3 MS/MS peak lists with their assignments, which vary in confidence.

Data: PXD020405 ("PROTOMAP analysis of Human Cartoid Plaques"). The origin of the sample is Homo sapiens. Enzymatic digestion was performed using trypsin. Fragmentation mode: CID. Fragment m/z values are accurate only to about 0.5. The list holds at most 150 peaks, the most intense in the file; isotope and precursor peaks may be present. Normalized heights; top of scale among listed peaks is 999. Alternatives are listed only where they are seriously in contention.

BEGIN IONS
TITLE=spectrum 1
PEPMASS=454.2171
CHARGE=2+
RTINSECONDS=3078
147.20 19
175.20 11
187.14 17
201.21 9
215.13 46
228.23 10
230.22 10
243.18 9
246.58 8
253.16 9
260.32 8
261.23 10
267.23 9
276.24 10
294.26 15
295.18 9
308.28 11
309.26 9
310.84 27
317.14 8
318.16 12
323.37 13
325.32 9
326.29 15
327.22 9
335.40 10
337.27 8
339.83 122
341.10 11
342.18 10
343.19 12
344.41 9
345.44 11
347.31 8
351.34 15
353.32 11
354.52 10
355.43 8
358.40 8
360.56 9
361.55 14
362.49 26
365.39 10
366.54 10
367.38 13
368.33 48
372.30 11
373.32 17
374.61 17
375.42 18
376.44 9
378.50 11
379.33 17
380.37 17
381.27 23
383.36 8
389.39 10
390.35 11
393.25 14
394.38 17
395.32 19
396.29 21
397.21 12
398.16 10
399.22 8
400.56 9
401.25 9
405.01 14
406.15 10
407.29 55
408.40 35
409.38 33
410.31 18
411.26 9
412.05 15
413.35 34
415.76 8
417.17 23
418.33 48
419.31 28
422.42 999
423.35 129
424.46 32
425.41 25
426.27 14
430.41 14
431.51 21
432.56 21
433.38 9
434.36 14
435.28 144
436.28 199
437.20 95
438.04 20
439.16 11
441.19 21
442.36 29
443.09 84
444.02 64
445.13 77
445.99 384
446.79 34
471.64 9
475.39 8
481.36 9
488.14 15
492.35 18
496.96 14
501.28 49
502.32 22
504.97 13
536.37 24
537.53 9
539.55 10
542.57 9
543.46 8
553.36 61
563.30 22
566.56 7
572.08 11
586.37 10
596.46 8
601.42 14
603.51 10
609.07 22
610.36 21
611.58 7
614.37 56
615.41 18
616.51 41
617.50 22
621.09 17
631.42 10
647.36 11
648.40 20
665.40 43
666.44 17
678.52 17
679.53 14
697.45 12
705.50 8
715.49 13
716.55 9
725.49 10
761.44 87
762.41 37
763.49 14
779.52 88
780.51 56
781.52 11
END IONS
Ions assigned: 536.37 y4, 665.40 y5 +E, 779.52 y6 +N, 761.44 y6-18, 614.37 b6-18, 215.13 a3, 537.53 y4+i, 615.41 b6-18+i, 666.44 y5+i, 780.51 y6+i
Assignment: AGNEYPTR
Estimated probability: 99%
Molecular formula: C38H58N12O14; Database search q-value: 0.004

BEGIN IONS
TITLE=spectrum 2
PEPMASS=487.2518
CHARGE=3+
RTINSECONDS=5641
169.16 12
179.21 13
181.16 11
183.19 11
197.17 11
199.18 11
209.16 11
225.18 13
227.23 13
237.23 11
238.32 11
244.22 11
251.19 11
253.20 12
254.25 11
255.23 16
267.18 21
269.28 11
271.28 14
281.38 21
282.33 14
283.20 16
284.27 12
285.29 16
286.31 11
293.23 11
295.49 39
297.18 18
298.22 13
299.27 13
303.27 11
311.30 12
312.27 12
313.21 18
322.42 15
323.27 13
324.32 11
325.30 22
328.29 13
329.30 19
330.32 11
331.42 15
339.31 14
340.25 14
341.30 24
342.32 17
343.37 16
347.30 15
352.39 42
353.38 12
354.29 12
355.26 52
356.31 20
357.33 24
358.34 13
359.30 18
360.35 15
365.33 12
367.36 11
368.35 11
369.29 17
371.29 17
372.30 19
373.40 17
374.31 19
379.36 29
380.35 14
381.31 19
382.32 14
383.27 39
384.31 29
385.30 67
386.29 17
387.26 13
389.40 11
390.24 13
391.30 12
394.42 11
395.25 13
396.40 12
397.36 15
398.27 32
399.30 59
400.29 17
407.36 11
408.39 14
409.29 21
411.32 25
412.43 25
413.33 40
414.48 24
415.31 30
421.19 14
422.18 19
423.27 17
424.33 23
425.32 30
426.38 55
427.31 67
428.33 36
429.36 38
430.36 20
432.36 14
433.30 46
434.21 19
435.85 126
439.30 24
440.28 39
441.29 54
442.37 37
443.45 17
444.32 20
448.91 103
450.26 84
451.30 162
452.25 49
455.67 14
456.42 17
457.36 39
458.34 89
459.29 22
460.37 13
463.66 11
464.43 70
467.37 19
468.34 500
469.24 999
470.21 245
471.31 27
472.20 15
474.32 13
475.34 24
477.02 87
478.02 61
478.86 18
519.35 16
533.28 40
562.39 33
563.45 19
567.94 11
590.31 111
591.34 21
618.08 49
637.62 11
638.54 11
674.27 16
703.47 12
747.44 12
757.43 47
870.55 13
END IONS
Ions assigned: 533.28 y5, 590.31 y6 +G, 352.39 y7^2 +I, 399.30 b4, 757.43 b8, 435.85 b9^2 +I, 458.34 y4-18, 400.29 b4+i, 591.34 y6+i
Assignment: IADVTSGLIGGEDGR
Estimated probability: 90%
Molecular formula: C60H102N18O24; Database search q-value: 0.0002

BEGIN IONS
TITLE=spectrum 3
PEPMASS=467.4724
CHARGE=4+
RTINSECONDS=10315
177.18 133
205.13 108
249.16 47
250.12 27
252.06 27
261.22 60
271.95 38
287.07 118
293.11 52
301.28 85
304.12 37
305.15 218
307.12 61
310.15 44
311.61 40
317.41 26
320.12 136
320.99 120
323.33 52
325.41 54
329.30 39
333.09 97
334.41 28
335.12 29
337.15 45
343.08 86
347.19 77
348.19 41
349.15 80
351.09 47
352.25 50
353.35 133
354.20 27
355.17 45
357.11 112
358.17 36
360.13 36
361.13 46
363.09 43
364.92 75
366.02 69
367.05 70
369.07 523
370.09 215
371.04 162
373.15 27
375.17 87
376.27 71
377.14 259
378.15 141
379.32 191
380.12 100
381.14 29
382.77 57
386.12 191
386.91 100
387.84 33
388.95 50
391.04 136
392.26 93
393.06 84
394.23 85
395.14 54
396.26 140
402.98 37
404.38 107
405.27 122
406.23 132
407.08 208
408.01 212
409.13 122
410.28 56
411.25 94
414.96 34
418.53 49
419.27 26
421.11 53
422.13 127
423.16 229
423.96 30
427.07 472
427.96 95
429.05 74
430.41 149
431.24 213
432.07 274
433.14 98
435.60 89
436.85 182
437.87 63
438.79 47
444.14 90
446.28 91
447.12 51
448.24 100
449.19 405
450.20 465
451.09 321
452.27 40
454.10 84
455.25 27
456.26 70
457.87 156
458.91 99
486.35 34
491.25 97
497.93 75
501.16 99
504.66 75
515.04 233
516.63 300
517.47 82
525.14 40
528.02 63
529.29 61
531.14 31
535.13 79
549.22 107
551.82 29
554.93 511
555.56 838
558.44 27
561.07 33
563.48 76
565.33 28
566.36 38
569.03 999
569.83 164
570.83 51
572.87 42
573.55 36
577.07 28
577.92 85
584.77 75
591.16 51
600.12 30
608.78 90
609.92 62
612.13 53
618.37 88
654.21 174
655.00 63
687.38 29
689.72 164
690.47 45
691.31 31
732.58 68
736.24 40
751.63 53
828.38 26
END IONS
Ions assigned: nothing assigned
Assignment: none found